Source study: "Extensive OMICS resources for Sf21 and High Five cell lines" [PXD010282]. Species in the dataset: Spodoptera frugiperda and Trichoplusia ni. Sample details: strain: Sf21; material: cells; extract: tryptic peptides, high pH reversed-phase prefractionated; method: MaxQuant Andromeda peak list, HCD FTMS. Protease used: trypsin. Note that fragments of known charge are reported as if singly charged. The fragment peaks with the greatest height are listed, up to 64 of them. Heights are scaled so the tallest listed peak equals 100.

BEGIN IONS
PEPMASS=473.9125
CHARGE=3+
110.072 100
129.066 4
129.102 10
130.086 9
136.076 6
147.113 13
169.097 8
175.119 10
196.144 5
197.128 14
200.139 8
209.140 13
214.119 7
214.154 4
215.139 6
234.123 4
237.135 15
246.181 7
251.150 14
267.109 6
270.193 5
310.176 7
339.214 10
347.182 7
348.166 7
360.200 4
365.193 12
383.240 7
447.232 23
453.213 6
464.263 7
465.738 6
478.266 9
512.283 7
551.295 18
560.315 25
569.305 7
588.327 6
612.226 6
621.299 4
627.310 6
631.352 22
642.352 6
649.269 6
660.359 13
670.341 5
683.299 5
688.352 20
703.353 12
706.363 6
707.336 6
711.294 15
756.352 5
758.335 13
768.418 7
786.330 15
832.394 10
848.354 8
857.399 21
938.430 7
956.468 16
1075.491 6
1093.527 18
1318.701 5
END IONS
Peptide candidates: {"VNLHVTEDEHVK": "99%"}
Mods: none; Elemental formula: C61H98N18O21; Error: +0.2 ppm; Explained intensity: 39%
Ion assignments:
immonium H: 110.072
y(1)-H2O: 129.102
y(1)-NH3: 130.086
y(1): 147.113
b(2): 214.119
y(2): 246.181
b(3)-NH3: 310.176
int(NLH): 365.193
y(3): 383.240
b(4)-NH3: 447.232
b(4): 464.263
y(4): 512.283
y(5): 627.310
y(6): 756.352
y(7): 857.399
y(8): 956.468
y(9): 1093.527